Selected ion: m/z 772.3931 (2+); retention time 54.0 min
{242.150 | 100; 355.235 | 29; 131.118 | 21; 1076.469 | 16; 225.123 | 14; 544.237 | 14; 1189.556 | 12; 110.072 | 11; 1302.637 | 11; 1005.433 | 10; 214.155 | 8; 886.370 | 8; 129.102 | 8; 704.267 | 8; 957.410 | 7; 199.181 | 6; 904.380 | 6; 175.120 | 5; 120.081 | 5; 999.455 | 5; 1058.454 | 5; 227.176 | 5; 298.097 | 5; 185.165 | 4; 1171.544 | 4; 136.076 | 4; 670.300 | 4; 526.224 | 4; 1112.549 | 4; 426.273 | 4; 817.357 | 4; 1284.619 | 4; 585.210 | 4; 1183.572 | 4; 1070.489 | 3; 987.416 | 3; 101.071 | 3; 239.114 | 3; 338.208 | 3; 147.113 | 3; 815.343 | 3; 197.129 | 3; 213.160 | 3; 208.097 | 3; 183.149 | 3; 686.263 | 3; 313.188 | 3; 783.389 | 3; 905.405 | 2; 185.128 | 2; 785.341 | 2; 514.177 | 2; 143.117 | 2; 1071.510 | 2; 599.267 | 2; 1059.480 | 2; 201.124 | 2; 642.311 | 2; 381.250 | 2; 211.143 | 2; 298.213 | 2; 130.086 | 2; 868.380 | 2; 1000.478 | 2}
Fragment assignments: y5 at 544.24 | y6 at 704.27 | y7 at 817.36 | y8 at 904.38 | y9 at 1005.43 | y10 at 1076.47 | y11 at 1189.56 | y12 at 1302.64 | b2 at 242.15 | b3 at 355.24 | y5-H2O at 526.22 | y6-H2O at 686.26 | y8-H2O at 886.37 | y9-H2O at 987.42 | y10-H2O at 1058.45 | y11-H2O at 1171.54 | y12-H2O at 1284.62 | b2-NH3 at 225.12 | b3-NH3 at 338.21 | a2 at 214.16 | internal IA at 185.13 | internal II-CO at 199.18 | internal SL at 201.12 | internal II at 227.18 | internal HT at 239.11 | internal C[Carbamidomethyl]H at 298.10 | internal IIA at 298.21 | internal QIIA at 426.27 | imm(Q) at 101.07 | imm(H) at 110.07
Ranking:
  IQIIATSLC[Carbamidomethyl]HTDAT | 0.99
Modifications: carbamidomethylation on C9; Monoisotopic mass: 1542.7712 Da; Bonds covered: 8 of 13; From protein: All-trans-retinol dehydrogenase [NAD(+)] ADH4 (ADH4, P08319); Protein positions: 39-52; Protein's organism: Homo sapiens

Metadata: Sample species: Homo sapiens. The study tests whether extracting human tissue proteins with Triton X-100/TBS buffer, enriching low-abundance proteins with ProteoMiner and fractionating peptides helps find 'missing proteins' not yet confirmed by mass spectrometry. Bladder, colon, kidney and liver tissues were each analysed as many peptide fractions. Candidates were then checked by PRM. The sample: material: liver tissue; method: LC-MS/MS, Q Exactive HF. Fragmentation by HCD.